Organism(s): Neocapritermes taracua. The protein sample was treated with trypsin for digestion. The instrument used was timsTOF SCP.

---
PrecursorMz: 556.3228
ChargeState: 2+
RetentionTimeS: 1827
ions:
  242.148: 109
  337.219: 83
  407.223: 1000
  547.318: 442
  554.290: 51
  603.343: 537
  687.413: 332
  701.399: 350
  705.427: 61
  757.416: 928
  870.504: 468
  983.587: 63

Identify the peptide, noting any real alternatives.
QLIGPPVPYK (99%)

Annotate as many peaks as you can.
242.148 (b2+); 337.219 (b3-H2O+); 407.223 (y3+); 547.318 (p-H2O++); 554.290 (int(PPVPY)); 603.343 (y5+); 687.413 (b7-H2O+); 705.427 (b7+); 757.416 (y7+); 870.504 (y8+); 983.587 (y9+)

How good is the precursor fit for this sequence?
Expected m/z 556.3291; deviation -11.4 ppm.

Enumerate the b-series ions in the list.
b2 and b7.

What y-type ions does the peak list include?
y3, y5, y7, y8 and y9.

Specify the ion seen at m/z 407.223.
m/z 407.223: y3+, the last 3 residues (PYK), charge 1+.